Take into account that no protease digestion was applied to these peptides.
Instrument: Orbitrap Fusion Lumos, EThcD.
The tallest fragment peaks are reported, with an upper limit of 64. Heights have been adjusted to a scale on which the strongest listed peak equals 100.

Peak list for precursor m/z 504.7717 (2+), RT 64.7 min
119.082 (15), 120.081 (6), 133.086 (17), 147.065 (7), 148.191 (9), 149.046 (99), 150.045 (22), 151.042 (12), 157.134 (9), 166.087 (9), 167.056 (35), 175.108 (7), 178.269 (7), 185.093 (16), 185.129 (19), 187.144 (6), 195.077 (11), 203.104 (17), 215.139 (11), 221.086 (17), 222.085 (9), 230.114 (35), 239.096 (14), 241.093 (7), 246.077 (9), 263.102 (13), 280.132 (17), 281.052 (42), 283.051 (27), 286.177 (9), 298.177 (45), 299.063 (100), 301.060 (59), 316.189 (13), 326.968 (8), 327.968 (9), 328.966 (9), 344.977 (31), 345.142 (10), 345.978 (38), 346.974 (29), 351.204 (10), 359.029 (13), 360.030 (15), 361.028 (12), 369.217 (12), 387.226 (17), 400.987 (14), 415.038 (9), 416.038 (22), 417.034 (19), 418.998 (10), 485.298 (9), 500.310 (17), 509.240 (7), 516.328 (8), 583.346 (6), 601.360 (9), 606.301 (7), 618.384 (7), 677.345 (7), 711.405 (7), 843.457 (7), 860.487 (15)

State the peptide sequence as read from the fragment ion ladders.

The 2+ precursor at m/z 504.7717 corresponds to a neutral mass of 1007.529 Da.

y ions, from the C-terminus, starting at water plus a proton (19.018):
y1 166.087: +147.069 = F
y2 280.132: +114.045 = N
y4 509.240: +229.108 = perhaps Q + T (order unknown)
Gap between the last y ion and the whole peptide (MH+): 499.30 = a gap that this step does not resolve

With a proton (1.007) as the starting point, the b ladder from the N-terminus reads:
b2 203.104: +202.097 = perhaps A + M, or T + T (order unknown)
b3 316.189: +113.085 = L/I
b4 387.226: +71.037 = A
b5 500.310: +113.084 = L/I
b6 601.360: +101.050 = T
b8 843.457: +242.097 = perhaps N + Q (order unknown)
From the last b ion to the whole peptide (MH+ - H2O): 147.07 = F

The complement of y 280.132 lies 128.05 from b 601.360: Q

Combined: <gap 202.097>LALTQNF. These steps give only the mass of each gap. I and L are not distinguished.

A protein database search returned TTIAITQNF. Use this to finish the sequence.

202.097: TT, 202.095 by calculation
Whole peptide: calculated 1007.529 Da, measured 1007.529.

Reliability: confident
Interpreted peaks:
119.082 c1
120.081 imm(F)
166.087 y1
175.108 a2
185.093 b2-H2O
203.104 b2
263.102 y2-NH3
280.132 y2
286.177 internal TIA
298.177 b3-H2O
316.189 b3
369.217 b4-H2O
387.226 b4
500.310 b5
509.240 y4
516.328 c5-H
583.346 b6-H2O
601.360 b6
606.301 z5
618.384 c6
677.345 z6
711.405 b7-H2O
843.457 b8
860.487 c8